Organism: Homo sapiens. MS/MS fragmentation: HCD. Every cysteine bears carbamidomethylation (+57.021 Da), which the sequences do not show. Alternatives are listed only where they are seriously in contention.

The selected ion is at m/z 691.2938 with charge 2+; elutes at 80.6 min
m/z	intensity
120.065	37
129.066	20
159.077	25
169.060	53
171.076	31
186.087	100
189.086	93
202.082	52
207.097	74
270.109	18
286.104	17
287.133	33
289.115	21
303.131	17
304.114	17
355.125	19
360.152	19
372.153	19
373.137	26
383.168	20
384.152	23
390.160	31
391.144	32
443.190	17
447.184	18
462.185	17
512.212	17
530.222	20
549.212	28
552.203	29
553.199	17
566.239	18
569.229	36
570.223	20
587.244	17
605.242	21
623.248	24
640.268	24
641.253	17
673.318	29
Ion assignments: 120.065 is y(1), 207.097 is y(2), 566.239 is y(6), 186.087 is b(2), 287.133 is b(3), 587.244 is b(6), 189.086 is y(2)-H2O, 303.131 is y(3)-H2O, 304.114 is y(3)-NH3, 390.160 is y(4)-H2O, 391.144 is y(4)-NH3, 462.185 is y(5)-NH3, 549.212 is y(6)-NH3, 169.060 is b(2)-NH3, 270.109 is b(3)-NH3, 384.152 is b(4)-H2O, 569.229 is b(6)-H2O, 640.268 is b(7)-H2O, 641.253 is b(7)-NH3, 159.077 is int(AS), 202.082 is int(SN), 289.115 is int(SNS), 360.152 is int(SASN), 372.153 is int(N[+0.9840]NAA)
Top candidate: GQTN[+0.9840]NAASASASNST, 55%; alternatively GQTNN[+0.9840]AASASASNST, 30%